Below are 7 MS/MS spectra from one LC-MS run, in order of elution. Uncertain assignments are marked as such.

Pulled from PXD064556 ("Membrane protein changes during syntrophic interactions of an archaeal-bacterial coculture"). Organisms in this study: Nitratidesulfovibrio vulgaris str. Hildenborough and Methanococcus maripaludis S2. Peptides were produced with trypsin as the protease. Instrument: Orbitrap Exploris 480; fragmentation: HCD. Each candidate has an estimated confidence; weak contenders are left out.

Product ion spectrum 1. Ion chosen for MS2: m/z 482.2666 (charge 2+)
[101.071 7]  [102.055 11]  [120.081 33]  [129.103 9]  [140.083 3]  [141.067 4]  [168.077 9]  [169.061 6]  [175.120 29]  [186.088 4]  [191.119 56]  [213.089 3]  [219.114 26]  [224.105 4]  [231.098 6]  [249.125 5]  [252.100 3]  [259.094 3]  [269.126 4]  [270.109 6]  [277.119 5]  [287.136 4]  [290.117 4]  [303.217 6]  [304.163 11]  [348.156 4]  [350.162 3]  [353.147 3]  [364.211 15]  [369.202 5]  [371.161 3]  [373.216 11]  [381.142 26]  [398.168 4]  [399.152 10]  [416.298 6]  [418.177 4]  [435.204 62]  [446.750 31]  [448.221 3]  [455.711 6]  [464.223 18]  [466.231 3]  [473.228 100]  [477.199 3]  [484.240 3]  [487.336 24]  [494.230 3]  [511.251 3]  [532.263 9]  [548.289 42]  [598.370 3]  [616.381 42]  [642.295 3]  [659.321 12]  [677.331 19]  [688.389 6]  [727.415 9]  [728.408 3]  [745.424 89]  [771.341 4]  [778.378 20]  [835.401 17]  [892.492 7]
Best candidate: AFEEAIKR
Posterior probability: 0.90
Not ruled out: none
Modified residues: none
Taxon: Methanococcus maripaludis
Measured neutral mass: 962.519 Da
Peak labels:
745.424  y6
191.119  a2
616.381  y5
120.081  Imm-F
446.750  y7^2
175.120  y1
219.114  b2
487.336  y4
364.211  y6-H2O^2
373.216  y6^2
102.055  Imm-E
727.415  y6-H2O
892.492  y7
231.098  EE-CO internal
416.298  y3
303.217  y2
277.119  FE internal
249.125  FE-CO internal
348.156  b3
598.370  y5-H2O
259.094  EE internal
477.199  b4
Probable co-eluting peptide: QGTEIMER, 2+, precursor 482.23. Ions: b2 186.088, b3 287.136, y2 304.163, y3 435.204, y4 548.289, y5 677.331, y6 778.378, y7 835.401

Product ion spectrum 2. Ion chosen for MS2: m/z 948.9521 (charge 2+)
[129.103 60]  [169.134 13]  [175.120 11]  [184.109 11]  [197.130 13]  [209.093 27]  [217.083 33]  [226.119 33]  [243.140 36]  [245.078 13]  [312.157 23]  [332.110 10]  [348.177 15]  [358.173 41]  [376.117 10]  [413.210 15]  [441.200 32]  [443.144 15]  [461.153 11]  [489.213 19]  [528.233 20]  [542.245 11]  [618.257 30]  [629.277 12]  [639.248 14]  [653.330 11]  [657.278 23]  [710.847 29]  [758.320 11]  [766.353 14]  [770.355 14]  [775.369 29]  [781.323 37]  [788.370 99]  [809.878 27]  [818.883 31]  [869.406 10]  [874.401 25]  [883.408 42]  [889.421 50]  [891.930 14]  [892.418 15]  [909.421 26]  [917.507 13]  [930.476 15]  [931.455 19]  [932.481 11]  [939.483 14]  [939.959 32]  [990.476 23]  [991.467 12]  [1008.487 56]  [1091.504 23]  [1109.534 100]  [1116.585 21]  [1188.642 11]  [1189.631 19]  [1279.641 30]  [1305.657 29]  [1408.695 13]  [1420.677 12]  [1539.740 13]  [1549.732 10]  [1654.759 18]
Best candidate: NKDMEYKVTPVDESEL
Posterior probability: 0.99
Not ruled out: none
Modified residues: none
Taxon: Methanococcus maripaludis
Measured neutral mass: 1895.890 Da
Peak labels:
1109.534  b9
788.370  y7
1008.487  b8
889.421  y8
883.408  b15^2
358.173  b3
781.323  b6
226.119  b2-NH3
217.083  ES internal
939.959  prec-H2O^2
441.200  PVDE internal
818.883  b14^2
1279.641  y11
618.257  b5
775.369  b13^2
1305.657  b11
710.847  b12^2
809.878  b14-H2O^2
909.421  b7
874.401  b15-H2O^2
312.157  PVD internal
990.476  b8-H2O
657.278  PVDESE internal
1116.585  y10
528.233  PVDES internal
489.213  b4
1654.759  y14
348.177  y3
766.353  b13-H2O^2
891.930  y15^2
1539.740  y13
169.134  PV-CO internal
245.078  DE internal
1408.695  y12
197.130  PV internal
991.467  b8-NH3
1420.677  b12
653.330  b11^2
461.153  DESE internal
1549.732  b13
376.117  DME internal
332.110  DES internal

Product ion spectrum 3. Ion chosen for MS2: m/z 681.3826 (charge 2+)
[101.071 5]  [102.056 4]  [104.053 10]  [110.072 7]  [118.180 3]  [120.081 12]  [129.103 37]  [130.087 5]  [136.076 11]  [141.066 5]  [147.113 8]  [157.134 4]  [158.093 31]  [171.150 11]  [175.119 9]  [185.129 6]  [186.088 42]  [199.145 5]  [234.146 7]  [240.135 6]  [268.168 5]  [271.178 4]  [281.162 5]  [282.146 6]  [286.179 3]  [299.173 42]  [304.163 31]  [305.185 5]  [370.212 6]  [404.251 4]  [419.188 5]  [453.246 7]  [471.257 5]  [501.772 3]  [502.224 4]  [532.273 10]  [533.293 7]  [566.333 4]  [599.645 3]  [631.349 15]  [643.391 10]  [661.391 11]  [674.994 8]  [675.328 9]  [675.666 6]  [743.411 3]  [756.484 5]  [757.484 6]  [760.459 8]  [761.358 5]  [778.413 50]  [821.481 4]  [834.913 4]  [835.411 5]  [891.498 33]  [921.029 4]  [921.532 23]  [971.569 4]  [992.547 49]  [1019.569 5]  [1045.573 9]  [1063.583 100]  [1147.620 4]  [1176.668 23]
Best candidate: NAIATLFVLDER
Posterior probability: 0.99
Not ruled out: none
Modified residues: none
Taxon: Nitratidesulfovibrio vulgaris
Measured neutral mass: 1360.751 Da
Peak labels:
1063.583  y9
778.413  y6
992.547  y8
186.088  b2
299.173  b3
891.498  y7
304.163  y2
158.093  a2
1176.668  y10
631.349  y5
120.081  Imm-F
532.273  y4
175.119  y1
1045.573  y9-H2O
453.246  b5-H2O
282.146  b3-NH3
370.212  b4
185.129  AI internal
419.188  y3
268.168  IAT-H2O internal
471.257  b5
281.162  b3-H2O
102.056  Imm-E
271.178  a3
566.333  b6-H2O
157.134  AI-CO internal
286.179  IAT internal

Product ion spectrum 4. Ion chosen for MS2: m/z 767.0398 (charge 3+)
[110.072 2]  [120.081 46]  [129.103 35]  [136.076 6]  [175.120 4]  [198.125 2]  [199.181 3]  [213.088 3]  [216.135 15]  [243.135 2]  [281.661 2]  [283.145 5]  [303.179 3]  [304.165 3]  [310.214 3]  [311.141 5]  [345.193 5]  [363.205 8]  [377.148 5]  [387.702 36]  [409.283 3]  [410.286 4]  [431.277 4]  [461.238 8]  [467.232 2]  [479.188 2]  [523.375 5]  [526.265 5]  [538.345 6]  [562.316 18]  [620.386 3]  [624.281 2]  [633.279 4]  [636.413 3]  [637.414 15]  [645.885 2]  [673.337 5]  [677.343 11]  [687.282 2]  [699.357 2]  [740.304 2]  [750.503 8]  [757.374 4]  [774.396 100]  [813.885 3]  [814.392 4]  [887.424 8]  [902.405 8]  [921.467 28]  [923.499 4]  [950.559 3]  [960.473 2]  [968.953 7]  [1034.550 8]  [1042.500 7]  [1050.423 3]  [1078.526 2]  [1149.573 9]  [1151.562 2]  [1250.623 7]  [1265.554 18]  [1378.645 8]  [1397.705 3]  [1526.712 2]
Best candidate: SKFYFNDFTDLFPDMKQR
Posterior probability: 0.99
Not ruled out: none
Modified residues: none
Taxon: Nitratidesulfovibrio vulgaris
Measured neutral mass: 2298.098 Da
Peak labels:
774.396  y6
120.081  Imm-F
387.702  y6^2
921.467  y7
1265.554  b10
562.316  y4
216.135  b2
677.343  y5
1149.573  y9
363.205  b3
1034.550  y8
461.238  y7^2
1378.645  b11
887.424  y14^2
902.405  b7
1250.623  y10
968.953  y15^2
136.076  Imm-Y
377.148  FND internal
311.141  FY internal
283.145  FY-CO internal
345.193  b3-H2O
526.265  b4
673.337  b5
175.120  y1
757.374  y6-NH3
633.279  b10^2
814.392  y13^2 13C
431.277  y3
303.179  y2
213.088  PD internal
813.885  y13^2
1397.705  y11
198.125  b2-H2O
699.357  y11^2
624.281  b10-H2O^2
281.661  y4^2

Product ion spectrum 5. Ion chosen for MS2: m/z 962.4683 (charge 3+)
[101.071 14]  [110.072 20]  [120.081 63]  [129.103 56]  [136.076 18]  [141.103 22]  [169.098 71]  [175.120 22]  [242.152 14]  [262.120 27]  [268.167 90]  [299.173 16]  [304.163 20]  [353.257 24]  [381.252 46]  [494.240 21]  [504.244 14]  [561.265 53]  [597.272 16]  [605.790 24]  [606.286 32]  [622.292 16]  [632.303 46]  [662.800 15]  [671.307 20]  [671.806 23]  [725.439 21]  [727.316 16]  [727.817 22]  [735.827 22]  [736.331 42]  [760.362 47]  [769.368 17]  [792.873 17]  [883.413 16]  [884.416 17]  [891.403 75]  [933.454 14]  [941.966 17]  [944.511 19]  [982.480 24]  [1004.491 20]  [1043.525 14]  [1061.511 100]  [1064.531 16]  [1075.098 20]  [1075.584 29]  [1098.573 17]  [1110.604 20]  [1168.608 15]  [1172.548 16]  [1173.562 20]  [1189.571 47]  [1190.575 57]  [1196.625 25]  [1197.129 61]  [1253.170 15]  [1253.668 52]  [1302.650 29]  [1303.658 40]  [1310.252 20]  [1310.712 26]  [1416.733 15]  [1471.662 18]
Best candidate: EGHAVGAFNVNNMEIIQGIMQAGAEER
Posterior probability: 0.99
Not ruled out: none
Modified residues: none
Taxon: Nitratidesulfovibrio vulgaris
Measured neutral mass: 2884.383 Da
Peak labels:
1061.511  y10
891.403  y8
120.081  Imm-F
1190.575  y11 13C
561.265  y5
1189.571  y11
760.362  y7
632.303  y6
1303.658  y12 13C
606.286  b12^2 13C
1302.650  y12
262.120  FN internal
982.480  b10
605.790  b12^2
671.806  b13^2 13C
727.817  b14-NH3^2 13C
175.120  y1
735.827  b14^2
494.240  b5
1173.562  y11-NH3 13C
671.307  b13^2
304.163  y2
110.072  Imm-H
1004.491  y9
884.416  b9 13C
769.368  b8
299.173  IQG internal
1172.548  y11-NH3
597.272  b12-NH3^2
883.413  b9
727.316  b14-NH3^2
622.292  b7
662.800  b13-NH3^2
101.071  Imm-Q
242.152  IQ internal
504.244  y4

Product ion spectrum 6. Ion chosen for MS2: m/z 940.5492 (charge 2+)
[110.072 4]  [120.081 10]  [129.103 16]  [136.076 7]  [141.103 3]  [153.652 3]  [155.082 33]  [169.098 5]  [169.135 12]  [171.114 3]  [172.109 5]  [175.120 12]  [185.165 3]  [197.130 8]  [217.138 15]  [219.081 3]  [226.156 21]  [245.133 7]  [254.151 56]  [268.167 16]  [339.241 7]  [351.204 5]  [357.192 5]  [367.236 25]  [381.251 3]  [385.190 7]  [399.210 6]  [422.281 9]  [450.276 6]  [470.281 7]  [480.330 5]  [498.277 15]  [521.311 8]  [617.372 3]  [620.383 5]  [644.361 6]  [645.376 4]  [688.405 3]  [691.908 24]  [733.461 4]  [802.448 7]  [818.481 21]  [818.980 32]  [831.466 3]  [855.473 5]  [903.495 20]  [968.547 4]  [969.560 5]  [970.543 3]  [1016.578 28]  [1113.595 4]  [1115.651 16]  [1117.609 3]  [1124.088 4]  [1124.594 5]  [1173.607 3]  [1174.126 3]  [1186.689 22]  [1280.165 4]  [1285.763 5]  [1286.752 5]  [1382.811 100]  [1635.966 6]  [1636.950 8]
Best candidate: IMPGVPVAVLTNATLLDR
Posterior probability: 0.90
Not ruled out: none
Modified residues: none
Taxon: Nitratidesulfovibrio vulgaris
Measured neutral mass: 1879.084 Da
Peak labels:
1382.811  y13
254.151  PGV internal
155.082  PG internal
818.980  y16^2 13C
1016.578  y9
367.236  VPVA internal
691.908  y13^2
1186.689  y11
818.481  y16^2
903.495  y8
1115.651  y10
268.167  PVA internal
498.277  b5
217.138  a2
175.120  y1
169.135  VP-CO internal
197.130  VP internal
521.311  PGVPVA internal
802.448  y7
245.133  b2
470.281  a5
385.190  MPGV internal
399.210  b4
450.276  PGVPV internal
1635.966  y16
1285.763  y12
351.204  PGVP internal
617.372  y5
688.405  y6
171.114  VA internal

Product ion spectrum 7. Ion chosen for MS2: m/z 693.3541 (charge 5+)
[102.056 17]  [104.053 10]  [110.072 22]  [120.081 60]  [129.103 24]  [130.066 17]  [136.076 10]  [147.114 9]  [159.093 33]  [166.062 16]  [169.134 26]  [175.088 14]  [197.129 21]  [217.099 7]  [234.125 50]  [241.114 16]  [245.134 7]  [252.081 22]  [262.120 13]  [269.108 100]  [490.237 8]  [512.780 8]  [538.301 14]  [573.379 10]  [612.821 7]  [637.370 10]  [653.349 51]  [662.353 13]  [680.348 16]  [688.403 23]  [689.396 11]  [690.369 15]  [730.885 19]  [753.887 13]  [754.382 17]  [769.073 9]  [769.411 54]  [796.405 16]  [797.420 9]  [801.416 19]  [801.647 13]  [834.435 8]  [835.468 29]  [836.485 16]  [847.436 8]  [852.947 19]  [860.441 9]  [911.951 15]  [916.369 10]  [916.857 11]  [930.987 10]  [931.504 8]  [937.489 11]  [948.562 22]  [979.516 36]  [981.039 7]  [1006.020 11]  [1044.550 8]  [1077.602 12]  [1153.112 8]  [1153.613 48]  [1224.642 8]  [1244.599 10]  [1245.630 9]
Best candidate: NFGSW(+15.99)LYHEILEPGVLMHVAESGDKVYTVR
Posterior probability: 0.75
Not ruled out: NFGSWLYH(+15.99)EILEPGVLMHVAESGDKVYTVR - 0.15
These differ only in where the modification sits.
Taxon: Nitratidesulfovibrio vulgaris
Measured neutral mass: 3461.734 Da
Peak labels (best match):
120.081  Imm-F
653.349  y18^3
234.125  a2
979.516  y18^2
159.093  Imm-W
110.072  Imm-H
852.947  y15^2
730.885  y13^2
102.056  Imm-E
796.405  y14^2
538.301  y4
662.353  y12^2
262.120  b2
637.370  y5
930.987  y17^2
104.053  Imm-M
136.076  Imm-Y
512.780  y9^2
1224.642  y11
612.821  y11^2
Probable co-eluting peptide: MHPVPVVHSVEFFWELFDQGKIK, 4+, precursor 693.12. Ions: y1 147.114, b2 269.108, y5 573.379, y6 688.403, y7 835.468, y8 948.562, y9 1077.602